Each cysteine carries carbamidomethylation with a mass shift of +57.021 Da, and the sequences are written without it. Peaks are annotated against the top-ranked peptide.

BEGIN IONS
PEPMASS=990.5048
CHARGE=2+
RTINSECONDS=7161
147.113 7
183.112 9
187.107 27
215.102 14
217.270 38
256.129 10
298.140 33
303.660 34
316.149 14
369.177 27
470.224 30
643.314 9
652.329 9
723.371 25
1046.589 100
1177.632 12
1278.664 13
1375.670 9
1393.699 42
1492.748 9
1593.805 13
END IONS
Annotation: 147.113 = y1 | 652.329 = y6 | 723.371 = y7 | 1046.589 = y10 | 1177.632 = y11 | 1278.664 = y12 | 1393.699 = y13 | 1492.748 = y14 | 1593.805 = y15 | 215.102 = b2 | 316.149 = b3 | 1375.670 = y13-H2O | 298.140 = b3-H2O | 369.177 = b4-H2O | 470.224 = b5-H2O | 187.107 = a2
Putative IDs:
1. DVTATVDTMPLIASSIMSK (high, 99%)
Molecular formula: C84H146N20O30S2; Mass error: -0.2 ppm; Explained intensity: 79%; Bond coverage: 11 of 18; Protein: Pyrimidine-nucleoside phosphorylase (pdp, Q8DU33); Observed mass: 1978.995 Da

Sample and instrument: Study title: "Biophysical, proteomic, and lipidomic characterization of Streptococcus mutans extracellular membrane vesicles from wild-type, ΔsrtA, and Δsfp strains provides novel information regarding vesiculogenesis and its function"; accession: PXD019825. In terms of species, the sample is from Streptococcus mutans serotype C. Conditions of this sample: material: cytoplasmic membrane; medium: Terleckyj defined medium; genotype: wild type. Digestion enzyme: trypsin. Data acquired on Q Exactive HF.